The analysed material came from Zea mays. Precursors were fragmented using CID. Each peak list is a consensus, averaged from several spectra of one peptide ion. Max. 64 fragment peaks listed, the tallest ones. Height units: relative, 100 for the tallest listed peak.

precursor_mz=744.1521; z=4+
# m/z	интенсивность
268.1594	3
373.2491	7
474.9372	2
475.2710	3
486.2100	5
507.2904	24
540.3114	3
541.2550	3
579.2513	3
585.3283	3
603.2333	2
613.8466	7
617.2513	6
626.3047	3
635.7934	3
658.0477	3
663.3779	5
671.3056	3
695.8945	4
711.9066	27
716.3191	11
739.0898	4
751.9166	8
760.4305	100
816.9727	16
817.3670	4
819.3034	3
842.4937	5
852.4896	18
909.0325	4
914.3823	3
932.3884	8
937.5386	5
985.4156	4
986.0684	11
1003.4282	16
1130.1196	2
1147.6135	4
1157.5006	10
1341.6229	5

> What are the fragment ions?
760.43,y14++
711.91,y13++
507.29,y14+++
852.49,y16++
816.97,y15++
1003.43,b10
716.32,b7
986.07,y19++
1157.50,b12
932.39,b9
751.92,y14-NH3++
613.85,y11++
373.25,y3
617.25,b6
937.54,y18++
1341.62,b14
663.38,y12++
486.21,b5
985.42,b10-H2O
909.03,y17++
817.37,b8
914.38,b9-H2O
585.33,y5
268.16,int(PGI)
475.27,y13+++ M+1
540.31,y10++
474.94,y13+++

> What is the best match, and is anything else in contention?
ALEGDMVTDAPGIALPPVFGAPIRPDVVR
Assignment confidence: very high